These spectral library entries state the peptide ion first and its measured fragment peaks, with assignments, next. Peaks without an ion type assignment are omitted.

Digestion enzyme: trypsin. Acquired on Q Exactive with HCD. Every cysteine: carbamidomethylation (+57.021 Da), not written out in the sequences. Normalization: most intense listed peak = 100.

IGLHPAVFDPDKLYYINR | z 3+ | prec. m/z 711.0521
* 169.10 -> 35 (int(PA))
* 171.11 -> 9 (b2)
* 175.12 -> 20 (y1)
* 185.09 -> 7 (int(DP-CO))
* 213.09 -> 17 (int(DP))
* 223.16 -> 9 (int(LH-CO))
* 235.12 -> 11 (int(HP))
* 244.13 -> 10 (int(DK))
* 251.15 -> 9 (int(LH))
* 268.17 -> 25 (int(PAV))
* 272.14 -> 8 (y2-NH3)
* 289.16 -> 9 (y2)
* 308.17 -> 12 (int(GLH))
* 341.18 -> 25 (int(PDK))
* 393.26 -> 51 (a4)
* 402.25 -> 15 (y3)
* 421.26 -> 47 (b4)
* 454.27 -> 16 (int(PDKL))
* 485.28 -> 12 (y7++)
* 530.26 -> 30 (int(PAVFD))
* 565.31 -> 42 (y4)
* 589.35 -> 8 (b6)
* 591.32 -> 39 (y9++)
* 617.33 -> 6 (int(PDKLY))
* 688.42 -> 13 (b7)
* 728.37 -> 100 (y5)
* 771.90 -> 5 (y12++)
* 807.42 -> 6 (y13++)
* 807.92 -> 7 (y13++ isotope)
* 835.48 -> 6 (b8)
* 841.46 -> 64 (y6)
* 855.95 -> 41 (y14++)
* 950.51 -> 48 (b9)
* 969.55 -> 21 (y7)
* 1084.58 -> 12 (y8)
* 1162.59 -> 13 (b11)
* 1181.63 -> 44 (y9)
* 1296.66 -> 10 (y10)
* 1443.73 -> 10 (y11)
Chance of being right: 99%

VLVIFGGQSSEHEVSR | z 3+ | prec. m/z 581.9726
* 120.08 -> 20 (imm(F))
* 175.12 -> 7 (y1)
* 177.10 -> 2 (int(FG-CO))
* 185.16 -> 94 (a2)
* 186.09 -> 3 (int(GQ))
* 205.10 -> 8 (int(FG))
* 213.16 -> 100 (b2)
* 233.16 -> 13 (int(IF-CO))
* 243.11 -> 5 (int(GGQ))
* 261.16 -> 5 (int(IF))
* 262.12 -> 3 (int(FGG))
* 262.15 -> 10 (y2)
* 312.23 -> 23 (b3)
* 314.16 -> 3 (y5++)
* 318.18 -> 2 (int(IFG))
* 326.24 -> 3 (int(LVI))
* 330.14 -> 2 (int(GGQS))
* 360.23 -> 4 (int(VIF))
* 361.22 -> 12 (y3)
* 390.18 -> 5 (int(FGGQ))
* 422.20 -> 2 (y7++)
* 465.72 -> 6 (y8++)
* 490.26 -> 13 (y4)
* 520.74 -> 3 (y9-H2O++)
* 521.23 -> 6 (y9-NH3++)
* 558.26 -> 12 (y10++)
* 577.76 -> 5 (y11-H2O++)
* 578.26 -> 8 (y11-NH3++)
* 586.77 -> 39 (y11++)
* 627.32 -> 20 (y5)
* 651.30 -> 5 (y12-H2O++)
* 651.79 -> 8 (y12-NH3++)
* 660.30 -> 57 (y12++)
* 716.84 -> 13 (y13++)
* 756.36 -> 8 (y6)
* 766.38 -> 5 (y14++)
* 843.39 -> 18 (y7)
* 912.42 -> 3 (y8-H2O)
* 930.43 -> 31 (y8)
* 1041.46 -> 2 (y9-NH3)
* 1058.48 -> 5 (y9)
* 1115.51 -> 8 (y10)
* 1155.50 -> 2 (y11-NH3)
* 1172.53 -> 26 (y11)
* 1319.60 -> 16 (y12)
Chance of being right: 99%

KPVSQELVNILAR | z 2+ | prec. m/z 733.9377
* 101.07 -> 8 (imm(Q))
* 101.11 -> 9 (a1)
* 102.06 -> 11 (imm(E))
* 169.13 -> 57 (int(PV-CO))
* 175.12 -> 44 (y1)
* 197.13 -> 36 (int(PV))
* 209.13 -> 9 (b2-NH3)
* 216.10 -> 8 (int(SQ))
* 226.15 -> 28 (b2)
* 228.13 -> 8 (int(NI))
* 246.16 -> 11 (y2)
* 284.16 -> 12 (int(PVS))
* 307.21 -> 54 (b3-H2O)
* 308.20 -> 9 (b3-NH3)
* 325.22 -> 32 (b3)
* 359.24 -> 12 (y3)
* 412.25 -> 11 (b4)
* 541.26 -> 8 (int(PVSQE))
* 586.37 -> 19 (y5)
* 669.89 -> 28 (y12++)
* 685.43 -> 23 (y6)
* 724.93 -> 45 (precursor-H2O++)
* 725.43 -> 57 (precursor-NH3++)
* 798.52 -> 25 (y7)
* 927.56 -> 31 (y8)
* 1055.62 -> 24 (y9)
* 1125.63 -> 7 (y10-NH3)
* 1142.65 -> 100 (y10)
* 1241.72 -> 38 (y11)
* 1338.77 -> 48 (y12)
Chance of being right: 99%